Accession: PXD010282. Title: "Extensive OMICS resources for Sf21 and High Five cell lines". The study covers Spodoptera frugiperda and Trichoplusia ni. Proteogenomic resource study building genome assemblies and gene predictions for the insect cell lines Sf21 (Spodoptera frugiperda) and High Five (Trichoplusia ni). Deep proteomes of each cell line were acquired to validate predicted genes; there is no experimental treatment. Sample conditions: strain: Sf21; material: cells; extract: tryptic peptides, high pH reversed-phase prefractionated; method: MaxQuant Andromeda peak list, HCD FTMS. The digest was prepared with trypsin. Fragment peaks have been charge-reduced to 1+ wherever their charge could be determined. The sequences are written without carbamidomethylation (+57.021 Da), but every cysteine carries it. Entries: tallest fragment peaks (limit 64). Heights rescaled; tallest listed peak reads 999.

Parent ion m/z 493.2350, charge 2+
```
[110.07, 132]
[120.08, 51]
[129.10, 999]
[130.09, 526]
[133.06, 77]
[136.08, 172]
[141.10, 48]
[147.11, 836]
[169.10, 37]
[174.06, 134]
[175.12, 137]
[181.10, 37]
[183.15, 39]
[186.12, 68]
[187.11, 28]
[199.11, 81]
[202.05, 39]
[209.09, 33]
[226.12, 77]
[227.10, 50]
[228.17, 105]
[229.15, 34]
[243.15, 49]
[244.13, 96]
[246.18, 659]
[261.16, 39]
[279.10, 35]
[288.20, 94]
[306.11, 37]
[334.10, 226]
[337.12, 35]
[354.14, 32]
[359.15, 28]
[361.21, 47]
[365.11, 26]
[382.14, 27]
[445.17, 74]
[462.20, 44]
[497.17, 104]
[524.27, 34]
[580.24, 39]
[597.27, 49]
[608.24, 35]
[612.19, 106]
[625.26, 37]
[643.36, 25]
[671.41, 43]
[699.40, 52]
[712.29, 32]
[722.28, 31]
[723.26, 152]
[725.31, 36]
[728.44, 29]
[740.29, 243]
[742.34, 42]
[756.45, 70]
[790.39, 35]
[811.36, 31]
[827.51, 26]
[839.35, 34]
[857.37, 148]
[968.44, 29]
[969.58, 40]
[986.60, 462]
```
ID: KDW[Dioxidation]YDVK
Probability correct: 0.90
Modifications: dioxidation on W3
Bond coverage: 6 of 6
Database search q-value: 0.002
From protein: Small ribosomal subunit protein eS1 (Q95V35)
Position in protein: 28-34
Species: Spodoptera frugiperda
Measured neutral mass: 984.455 Da
Order not fixed by the main ion series: none
Ions assigned:
```
[110.07, 132] [?]
[120.08, 51] [?]
[129.10, 999] [y1-H2O]
[130.09, 526] [y1-NH3]
[133.06, 77] [?]
[136.08, 172] [Imm-Y]
[141.10, 48] [?]
[147.11, 836] [y1]
[169.10, 37] [?]
[174.06, 134] [?]
[175.12, 137] [?]
[181.10, 37] [?]
[183.15, 39] [?]
[186.12, 68] [?]
[187.11, 28] [?]
[199.11, 81] [?]
[202.05, 39] [?]
[209.09, 33] [?]
[226.12, 77] [b2-H2O]
[227.10, 50] [b2-NH3]
[228.17, 105] [y2-H2O]
[229.15, 34] [y2-NH3]
[243.15, 49] [?]
[244.13, 96] [b2]
[246.18, 659] [y2]
[261.16, 39] [?]
[279.10, 35] [internal YD]
[288.20, 94] [?]
[306.11, 37] [internal DW[Dioxidation]-CO]
[334.10, 226] [internal DW[Dioxidation]]
[337.12, 35] [?]
[354.14, 32] [internal W[Dioxidation]Y-CO]
[359.15, 28] [?]
[361.21, 47] [y3]
[365.11, 26] [?]
[382.14, 27] [internal W[Dioxidation]Y]
[445.17, 74] [b3-NH3]
[462.20, 44] [b3]
[497.17, 104] [internal DW[Dioxidation]Y]
[524.27, 34] [y4]
[580.24, 39] [?]
[597.27, 49] [a4]
[608.24, 35] [b4-NH3]
[612.19, 106] [internal DW[Dioxidation]YD]
[625.26, 37] [b4]
[643.36, 25] [?]
[671.41, 43] [?]
[699.40, 52] [?]
[712.29, 32] [a5]
[722.28, 31] [b5-H2O]
[723.26, 152] [b5-NH3]
[725.31, 36] [y5-NH3]
[728.44, 29] [?]
[740.29, 243] [b5]
[742.34, 42] [y5]
[756.45, 70] [?]
[790.39, 35] [?]
[811.36, 31] [a6]
[827.51, 26] [?]
[839.35, 34] [b6]
[857.37, 148] [y6]
[968.44, 29] [?]
[969.58, 40] [?]
[986.60, 462] [?]
```